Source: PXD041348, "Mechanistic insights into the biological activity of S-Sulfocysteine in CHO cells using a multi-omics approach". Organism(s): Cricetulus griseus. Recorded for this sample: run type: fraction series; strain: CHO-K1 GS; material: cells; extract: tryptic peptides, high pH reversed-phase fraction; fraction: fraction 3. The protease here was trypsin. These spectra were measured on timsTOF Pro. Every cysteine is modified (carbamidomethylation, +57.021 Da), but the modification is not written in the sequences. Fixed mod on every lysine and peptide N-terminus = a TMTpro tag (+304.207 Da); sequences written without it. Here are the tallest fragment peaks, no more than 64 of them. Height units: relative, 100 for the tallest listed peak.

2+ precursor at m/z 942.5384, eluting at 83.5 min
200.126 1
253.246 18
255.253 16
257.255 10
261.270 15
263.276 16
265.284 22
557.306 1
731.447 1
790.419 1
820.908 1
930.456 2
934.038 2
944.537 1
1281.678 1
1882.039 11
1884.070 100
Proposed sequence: ALNQATSQVESK, probability 0.60 / anything else, probability 0.40
Fragment matches:
200.126 1 ?
253.246 18 ?
255.253 16 ?
257.255 10 ?
261.270 15 ?
263.276 16 ?
265.284 22 ?
557.306 1 ?
731.447 1 b4
790.419 1 ?
820.908 1 ?
930.456 2 ?
934.038 2 p-NH3++
944.537 1 ?
1281.678 1 y9
1882.039 11 ?
1884.070 100 p